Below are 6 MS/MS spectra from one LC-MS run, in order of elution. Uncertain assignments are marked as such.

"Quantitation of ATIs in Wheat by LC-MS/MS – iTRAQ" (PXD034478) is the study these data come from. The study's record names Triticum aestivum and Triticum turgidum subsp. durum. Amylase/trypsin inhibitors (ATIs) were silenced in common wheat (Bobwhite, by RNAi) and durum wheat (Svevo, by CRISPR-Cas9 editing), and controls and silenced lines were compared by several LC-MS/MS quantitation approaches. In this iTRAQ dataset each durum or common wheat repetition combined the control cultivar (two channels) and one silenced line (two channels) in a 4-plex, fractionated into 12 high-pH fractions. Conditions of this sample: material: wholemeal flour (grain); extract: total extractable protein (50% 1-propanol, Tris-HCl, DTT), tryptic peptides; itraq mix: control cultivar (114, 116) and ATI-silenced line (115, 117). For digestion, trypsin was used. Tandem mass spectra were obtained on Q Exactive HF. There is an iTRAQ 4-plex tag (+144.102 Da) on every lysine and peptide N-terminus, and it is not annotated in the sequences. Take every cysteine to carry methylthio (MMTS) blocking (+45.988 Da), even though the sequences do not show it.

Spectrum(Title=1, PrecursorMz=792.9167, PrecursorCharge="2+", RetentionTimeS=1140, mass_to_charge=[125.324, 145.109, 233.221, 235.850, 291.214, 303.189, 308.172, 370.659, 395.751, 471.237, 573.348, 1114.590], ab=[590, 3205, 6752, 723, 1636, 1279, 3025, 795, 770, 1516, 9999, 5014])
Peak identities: 291.21 -> y1 | 573.35 -> y4 | 1114.59 -> y9 | 308.17 -> b1 | 471.24 -> b2 | 145.11 -> whole tag
Leading candidate: YYPTSQQPGQK [very likely, 90%]
Formula: C66[13C]6H109N17[15N]2O21; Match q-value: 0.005

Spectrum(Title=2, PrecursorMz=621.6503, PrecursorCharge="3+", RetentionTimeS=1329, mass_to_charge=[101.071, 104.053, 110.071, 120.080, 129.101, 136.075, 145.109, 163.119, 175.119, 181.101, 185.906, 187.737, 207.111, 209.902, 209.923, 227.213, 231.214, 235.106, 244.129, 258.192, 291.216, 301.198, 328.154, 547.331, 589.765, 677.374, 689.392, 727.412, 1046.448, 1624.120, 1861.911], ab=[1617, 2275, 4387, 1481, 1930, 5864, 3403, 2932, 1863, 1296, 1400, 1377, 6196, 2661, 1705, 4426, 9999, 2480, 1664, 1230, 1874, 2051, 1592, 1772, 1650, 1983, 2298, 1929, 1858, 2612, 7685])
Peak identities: -
Leading candidate: unidentified

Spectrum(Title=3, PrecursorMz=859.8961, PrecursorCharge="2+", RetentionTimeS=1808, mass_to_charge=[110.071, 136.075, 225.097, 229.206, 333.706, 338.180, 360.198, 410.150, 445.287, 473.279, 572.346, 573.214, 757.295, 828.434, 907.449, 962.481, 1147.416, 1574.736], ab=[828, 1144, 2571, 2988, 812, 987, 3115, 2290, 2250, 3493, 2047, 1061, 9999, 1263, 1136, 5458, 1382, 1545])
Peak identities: -
Leading candidate: not identified

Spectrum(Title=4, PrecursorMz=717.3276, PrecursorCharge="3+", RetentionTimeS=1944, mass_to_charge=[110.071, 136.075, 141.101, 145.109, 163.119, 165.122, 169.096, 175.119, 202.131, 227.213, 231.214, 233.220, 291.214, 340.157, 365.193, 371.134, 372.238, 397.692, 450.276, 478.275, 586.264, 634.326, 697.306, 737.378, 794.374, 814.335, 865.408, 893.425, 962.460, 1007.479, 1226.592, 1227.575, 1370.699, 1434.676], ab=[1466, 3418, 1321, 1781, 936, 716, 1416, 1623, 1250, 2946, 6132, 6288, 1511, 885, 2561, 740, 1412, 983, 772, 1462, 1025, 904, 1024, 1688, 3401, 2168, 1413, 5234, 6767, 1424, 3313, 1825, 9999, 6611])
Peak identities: 175.12 -> y1 | 794.37 -> y8 | 397.69 -> y8(2+) | 865.41 -> y9 | 962.46 -> y10 | 586.26 -> b3 | 814.34 -> b5 | 340.16 -> y7-18(2+) | 136.08 -> Imm-Y | 145.11 -> whole tag
Leading candidate: YYDNNPGGYPAPAGYGSSR [very likely, 90%]
Formula: C93[13C]3H132N25[15N]O31; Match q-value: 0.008

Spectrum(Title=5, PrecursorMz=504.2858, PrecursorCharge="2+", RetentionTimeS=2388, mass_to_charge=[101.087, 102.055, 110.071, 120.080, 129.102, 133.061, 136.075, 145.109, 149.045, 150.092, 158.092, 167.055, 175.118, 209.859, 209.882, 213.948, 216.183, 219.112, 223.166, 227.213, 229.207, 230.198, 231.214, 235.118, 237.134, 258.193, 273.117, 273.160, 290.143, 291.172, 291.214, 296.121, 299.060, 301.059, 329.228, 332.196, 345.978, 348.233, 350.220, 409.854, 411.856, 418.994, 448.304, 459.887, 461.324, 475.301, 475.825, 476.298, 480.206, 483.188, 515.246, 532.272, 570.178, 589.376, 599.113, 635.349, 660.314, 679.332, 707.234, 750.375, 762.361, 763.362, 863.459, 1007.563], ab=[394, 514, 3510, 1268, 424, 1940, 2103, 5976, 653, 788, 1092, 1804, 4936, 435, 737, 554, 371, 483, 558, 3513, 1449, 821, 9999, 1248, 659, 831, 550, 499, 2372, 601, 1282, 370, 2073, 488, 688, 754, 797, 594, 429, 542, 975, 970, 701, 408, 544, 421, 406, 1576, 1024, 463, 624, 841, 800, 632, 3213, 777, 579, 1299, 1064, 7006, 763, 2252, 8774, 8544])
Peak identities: 175.12 -> y1 | 290.14 -> y2 | 532.27 -> y4 | 679.33 -> y5 | 750.38 -> y6 | 258.19 -> b1 | 329.23 -> b2 | 476.30 -> b3 | 589.38 -> b4 | 158.09 -> y1-17 | 273.12 -> y2-17 | 515.25 -> y4-17 | 230.20 -> a1 | 448.30 -> a3 | 1007.56 -> prec | 332.20 -> int. AFL | 102.06 -> Imm-E | 120.08 -> Imm-F | 145.11 -> whole tag
Leading candidate: IAFLEDR [very likely, 85%]
Formula: C43[13C]3H74N11[15N]O13; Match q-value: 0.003

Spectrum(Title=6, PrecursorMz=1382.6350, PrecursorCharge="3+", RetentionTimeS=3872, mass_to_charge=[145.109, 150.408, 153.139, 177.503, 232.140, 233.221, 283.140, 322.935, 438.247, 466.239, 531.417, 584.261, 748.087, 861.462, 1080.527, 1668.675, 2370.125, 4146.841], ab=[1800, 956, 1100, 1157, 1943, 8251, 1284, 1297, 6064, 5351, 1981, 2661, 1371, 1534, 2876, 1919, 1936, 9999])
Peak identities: -
Leading candidate: unassigned